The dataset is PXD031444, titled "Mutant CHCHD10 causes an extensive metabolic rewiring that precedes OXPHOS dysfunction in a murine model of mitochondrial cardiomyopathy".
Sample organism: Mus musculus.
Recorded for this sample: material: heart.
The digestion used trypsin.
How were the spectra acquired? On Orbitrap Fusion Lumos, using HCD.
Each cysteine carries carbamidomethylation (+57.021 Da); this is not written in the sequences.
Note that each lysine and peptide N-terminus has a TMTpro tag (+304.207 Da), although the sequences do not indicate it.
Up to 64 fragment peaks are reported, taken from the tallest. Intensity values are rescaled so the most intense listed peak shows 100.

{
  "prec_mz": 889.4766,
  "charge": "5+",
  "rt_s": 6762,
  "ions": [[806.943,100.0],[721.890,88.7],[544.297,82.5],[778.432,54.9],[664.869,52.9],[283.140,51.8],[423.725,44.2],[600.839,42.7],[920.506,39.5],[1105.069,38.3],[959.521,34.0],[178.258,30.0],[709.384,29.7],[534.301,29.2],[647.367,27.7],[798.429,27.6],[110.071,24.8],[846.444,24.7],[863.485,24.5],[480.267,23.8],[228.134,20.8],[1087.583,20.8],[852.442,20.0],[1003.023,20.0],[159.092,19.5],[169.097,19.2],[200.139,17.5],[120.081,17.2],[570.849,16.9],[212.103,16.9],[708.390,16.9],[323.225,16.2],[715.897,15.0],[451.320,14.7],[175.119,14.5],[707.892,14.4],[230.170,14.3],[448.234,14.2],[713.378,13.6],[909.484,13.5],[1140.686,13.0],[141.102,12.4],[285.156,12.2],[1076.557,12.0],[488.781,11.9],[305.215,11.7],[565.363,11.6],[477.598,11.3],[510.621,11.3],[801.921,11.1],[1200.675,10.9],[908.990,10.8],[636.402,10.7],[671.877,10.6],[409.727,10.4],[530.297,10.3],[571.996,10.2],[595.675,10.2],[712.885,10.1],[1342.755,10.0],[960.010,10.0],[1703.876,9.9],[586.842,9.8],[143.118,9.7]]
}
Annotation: 175.119 (y1 +R); 448.234 (y3 +CI); 708.390 (y5 +FI); 1140.686 (y6 +K); 570.849 (y6^2); 1342.755 (y8 +SD); 671.877 (y8^2); 801.921 (y10^2 +ME); 1703.876 (y11 +T); 852.442 (y11^2); 908.990 (y12^2 +L); 1003.023 (y14^2 +ST); 1076.557 (y15^2 +F); 1105.069 (y16^2 +G); 709.384 (b3 +FQE); 846.444 (b4 +H); 423.725 (b4^2); 959.521 (b5 +L); 480.267 (b5^2); 1087.583 (b6 +Q); 544.297 (b6^2); 1200.675 (b7 +L); 600.839 (b7^2); 664.869 (b8^2 +Q); 721.890 (b9^2 +N); 778.432 (b10^2 +L); 806.943 (b11^2 +G); 863.485 (b12^2 +I); 920.506 (b13^2 +N); 712.885 (b9-18^2); 713.378 (b9-17^2); 798.429 (b11-17^2); 141.102 (internal PA-28); 169.097 (internal PA); 200.139 (internal NL-28); 212.103 (internal NP); 228.134 (internal NL); 283.140 (internal NPA); 285.156 (internal NLG); 110.071 (Imm-H); 120.081 (Imm-F); 305.215 (cleaved tag); 909.484 (y12^2 13C)
Proposed peptide: FQEHLQLQNLGINPANIGFSTLTMESDKFICIR (confidence 0.99)
Modified residues: only the fixed ones
Mass error: +2.0 ppm
Explained intensity: 79%
Bonds covered: 22 of 32
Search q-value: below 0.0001
Observed mass: 4442.347 Da